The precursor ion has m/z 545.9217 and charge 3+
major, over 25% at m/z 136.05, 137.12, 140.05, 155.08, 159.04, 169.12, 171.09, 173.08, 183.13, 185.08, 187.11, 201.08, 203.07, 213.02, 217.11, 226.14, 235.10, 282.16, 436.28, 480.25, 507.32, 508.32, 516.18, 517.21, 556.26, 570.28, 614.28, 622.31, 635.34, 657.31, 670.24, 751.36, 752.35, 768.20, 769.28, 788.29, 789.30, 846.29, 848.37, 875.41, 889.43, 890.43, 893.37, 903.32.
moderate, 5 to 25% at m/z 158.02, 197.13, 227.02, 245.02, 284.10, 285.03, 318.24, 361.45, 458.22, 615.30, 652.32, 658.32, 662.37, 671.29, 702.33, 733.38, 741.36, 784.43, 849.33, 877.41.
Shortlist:
1. ETPHS(+79.97)PGVEDAPIAK(+8.01) (tentative)
2. ET(+79.97)PHSPGVEDAPIAK(+8.01) (speculative)
Positional isomers that this scan does not fully resolve.
Precursor neutral mass: 1634.743 Da
Fragment ions, assuming the first: y1-H2O at 137.12, y1 at 155.08, a2 at 203.07, b2-H2O at 213.02, y2 at 226.14, y4 at 436.28, y5 at 507.32, b10-H3PO4++ at 516.18, y6 at 622.31, y7-H2O at 733.38, b14++ at 741.36, y7 at 751.36, y7 iso1 at 752.35

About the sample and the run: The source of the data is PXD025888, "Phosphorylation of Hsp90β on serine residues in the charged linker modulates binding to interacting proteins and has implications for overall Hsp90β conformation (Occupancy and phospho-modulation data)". Sample origin: Homo sapiens. The mass spectrometer used for acquisition was Orbitrap Fusion. Fragment masses are of low resolution, good to about 0.5 m/z.